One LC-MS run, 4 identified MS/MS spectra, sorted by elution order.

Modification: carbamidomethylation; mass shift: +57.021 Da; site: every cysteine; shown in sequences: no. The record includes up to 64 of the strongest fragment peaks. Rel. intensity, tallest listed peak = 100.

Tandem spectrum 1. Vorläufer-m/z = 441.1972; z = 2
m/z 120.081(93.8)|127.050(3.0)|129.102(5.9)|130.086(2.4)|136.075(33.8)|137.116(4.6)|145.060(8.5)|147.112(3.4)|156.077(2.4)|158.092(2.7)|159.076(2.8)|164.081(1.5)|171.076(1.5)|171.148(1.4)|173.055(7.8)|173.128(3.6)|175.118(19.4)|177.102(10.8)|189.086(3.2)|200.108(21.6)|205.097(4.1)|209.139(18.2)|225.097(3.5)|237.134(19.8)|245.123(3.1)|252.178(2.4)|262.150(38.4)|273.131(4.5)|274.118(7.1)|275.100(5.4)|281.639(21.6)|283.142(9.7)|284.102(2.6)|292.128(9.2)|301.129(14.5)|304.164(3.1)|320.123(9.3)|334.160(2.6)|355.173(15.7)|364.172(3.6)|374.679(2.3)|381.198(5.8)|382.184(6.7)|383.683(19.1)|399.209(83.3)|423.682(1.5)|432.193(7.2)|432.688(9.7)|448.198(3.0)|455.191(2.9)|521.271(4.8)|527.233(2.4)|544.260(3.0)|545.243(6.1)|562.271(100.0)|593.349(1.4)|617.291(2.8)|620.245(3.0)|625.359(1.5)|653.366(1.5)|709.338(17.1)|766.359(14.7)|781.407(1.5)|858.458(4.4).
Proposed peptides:
* N(deam)GFYHSR (confident)
Precursor error: -3.3 ppm
Explained intensity: 79%
What each peak is:
Imm-F 120.081
Imm-Y 136.075
a2 145.060
y1-NH3 158.092
b2 173.055
y1 175.118
internal GF-CO 177.102
internal GF 205.097
internal HS 225.097
y2-NH3 245.123
y2 262.150
internal YH-CO 273.131
y4++ 281.639
a3 292.128
internal YH 301.129
b3 320.123
y5++ 355.173
y6-H2O++ 374.679
y3-H2O 381.198
y3-NH3 382.184
y6++ 383.683
y3 399.209
prec-H2O++ 432.193
prec-NH3++ 432.688
internal FYH 448.198
y4-H2O 544.260
y4-NH3 545.243
y4 562.271
b5 620.245
y5 709.338
y6 766.359

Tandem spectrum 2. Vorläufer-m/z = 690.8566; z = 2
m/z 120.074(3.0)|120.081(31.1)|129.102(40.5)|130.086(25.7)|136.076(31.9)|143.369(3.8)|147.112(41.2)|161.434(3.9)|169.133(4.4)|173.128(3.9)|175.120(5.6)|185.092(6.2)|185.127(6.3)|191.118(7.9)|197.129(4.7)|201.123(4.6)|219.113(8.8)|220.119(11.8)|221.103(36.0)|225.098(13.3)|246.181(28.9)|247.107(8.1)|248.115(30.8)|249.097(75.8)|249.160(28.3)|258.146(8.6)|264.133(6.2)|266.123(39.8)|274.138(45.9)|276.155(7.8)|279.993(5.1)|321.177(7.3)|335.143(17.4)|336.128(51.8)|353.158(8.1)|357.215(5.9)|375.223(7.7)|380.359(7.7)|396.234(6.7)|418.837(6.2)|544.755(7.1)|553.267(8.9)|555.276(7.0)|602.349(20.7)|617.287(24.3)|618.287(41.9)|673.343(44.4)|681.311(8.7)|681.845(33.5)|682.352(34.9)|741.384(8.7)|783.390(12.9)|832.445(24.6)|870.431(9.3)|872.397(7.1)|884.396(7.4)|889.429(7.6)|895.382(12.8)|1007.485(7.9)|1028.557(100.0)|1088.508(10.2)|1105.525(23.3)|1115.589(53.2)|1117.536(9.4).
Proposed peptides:
* QHSPVTEGAVEVK (confident)
Precursor error: -4.2 ppm
Explained intensity: 57%
What each peak is:
y1-H2O 129.102
y1-NH3 130.086
y1 147.112
internal PV-CO 169.133
internal VT-CO 173.128
internal SP 185.092
internal PV 197.129
internal VT 201.123
internal HS 225.098
y2 246.181
b2-H2O 248.115
b2-NH3 249.097
b2 266.123
b3-H2O 335.143
b3-NH3 336.128
b3 353.158
y3-H2O 357.215
y3 375.223
internal PVTEGA 555.276
y6 602.349
prec-H2O++ 681.845
prec-NH3++ 682.352
y8 832.445
b9-H2O 889.429
y10 1028.557
y11 1115.589
b11-H2O 1117.536

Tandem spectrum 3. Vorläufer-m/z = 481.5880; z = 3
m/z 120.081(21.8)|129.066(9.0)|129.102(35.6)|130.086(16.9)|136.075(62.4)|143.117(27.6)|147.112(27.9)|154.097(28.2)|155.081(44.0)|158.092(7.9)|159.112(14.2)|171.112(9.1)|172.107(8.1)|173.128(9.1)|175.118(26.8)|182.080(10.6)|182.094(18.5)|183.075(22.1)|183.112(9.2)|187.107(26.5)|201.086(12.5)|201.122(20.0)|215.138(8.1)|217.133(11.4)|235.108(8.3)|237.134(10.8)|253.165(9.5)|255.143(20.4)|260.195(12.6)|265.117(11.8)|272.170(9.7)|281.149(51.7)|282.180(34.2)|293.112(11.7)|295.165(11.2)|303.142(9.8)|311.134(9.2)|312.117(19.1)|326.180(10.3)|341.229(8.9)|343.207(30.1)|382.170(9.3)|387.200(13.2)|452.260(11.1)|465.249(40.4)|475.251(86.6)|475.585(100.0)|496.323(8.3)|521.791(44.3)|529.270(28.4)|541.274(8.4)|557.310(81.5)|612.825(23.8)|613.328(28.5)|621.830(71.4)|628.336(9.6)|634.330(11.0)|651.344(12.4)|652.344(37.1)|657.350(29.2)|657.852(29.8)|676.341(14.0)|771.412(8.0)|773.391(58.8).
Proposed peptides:
* QAEALRPFGEAPR at M+1 (fairly confident)
Explained intensity: 61%
What each peak is:
Imm-F 120.081
y1-NH3 158.092
y3++ 172.107
y1 175.118
b2-H2O 182.094
b2-NH3 183.075
internal AE 201.086
y2-NH3 255.143
y2 272.170
b3-H2O 311.134
b3-NH3 312.117
y3-NH3 326.180
internal ALR 341.229
y3 343.207
b4-H2O 382.170
y7++ 387.200
y8++ 465.249
prec-H2O+++ 475.251
prec-H2O+++ isotope 475.585
y9++ 521.791
y5 529.270
b10-H2O++ 541.274
y10++ 557.310
y11-H2O++ 612.825
y11-H2O++ isotope 613.328
y11++ 621.830
b6-NH3 652.344
y12++ 657.350
y12++ isotope 657.852
y6 676.341
y7 773.391

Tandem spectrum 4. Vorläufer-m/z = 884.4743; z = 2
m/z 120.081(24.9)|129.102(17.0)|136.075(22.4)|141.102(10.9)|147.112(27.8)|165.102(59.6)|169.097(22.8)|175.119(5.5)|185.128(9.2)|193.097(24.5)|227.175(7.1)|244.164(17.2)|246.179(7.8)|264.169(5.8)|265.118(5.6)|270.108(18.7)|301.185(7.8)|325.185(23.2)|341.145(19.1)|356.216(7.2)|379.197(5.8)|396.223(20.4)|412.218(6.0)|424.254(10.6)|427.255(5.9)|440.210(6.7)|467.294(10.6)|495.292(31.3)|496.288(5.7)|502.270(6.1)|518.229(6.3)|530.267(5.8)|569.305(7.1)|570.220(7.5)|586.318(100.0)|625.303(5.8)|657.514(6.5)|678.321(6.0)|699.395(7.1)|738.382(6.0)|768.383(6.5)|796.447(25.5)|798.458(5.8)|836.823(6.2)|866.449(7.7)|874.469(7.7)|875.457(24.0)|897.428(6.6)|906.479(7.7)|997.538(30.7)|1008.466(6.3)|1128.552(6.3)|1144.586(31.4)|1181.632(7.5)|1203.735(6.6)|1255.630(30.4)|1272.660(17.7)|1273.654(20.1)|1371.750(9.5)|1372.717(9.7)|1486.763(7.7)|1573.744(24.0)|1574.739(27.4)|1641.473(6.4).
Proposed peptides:
* APLNVQFNSPLPGDAVK at M+1 (fairly confident)
Explained intensity: 61%
What each peak is:
Imm-F 120.081
y1-H2O 129.102
a2 141.102
y1 147.112
b2 169.097
y2 246.179
b3-H2O 264.169
internal PGD 270.108
internal PLN 325.185
internal PGDA 341.145
b4-NH3 379.197
b4 396.223
internal NSPL 412.218
internal PLNV 424.254
internal PGDAV 440.210
a5 467.294
b5 495.292
y6 586.318
y7 699.395
y8 796.447
b8-H2O 866.449
prec-NH3++ 875.457
y10 997.538
y11 1144.586
b11 1181.632
y12-NH3 1255.630
y12 1272.660
y12 isotope 1273.654
y13 1371.750

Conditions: Source species: Homo sapiens. The study compares the secreted proteins (secretome) of parental MDA-MB-231 breast cancer cells and a bone-tropic subclone (1833). Both were grown under normoxia or hypoxia for 24 h. Conditioned media were analysed by label-free proteomics (two repeats) and by SILAC with standard and reverse labelling (two repeats). Sample details: material: conditioned medium (secretome); treatment: hypoxia (1% oxygen); time: 24 h; medium: serum-free DMEM; method: SILAC (heavy R10/K8 and light R0/K0, mixed 1:1); silac mix: bone tropic light, parental heavy. Enzyme: trypsin. Fragmentation technique: HCD.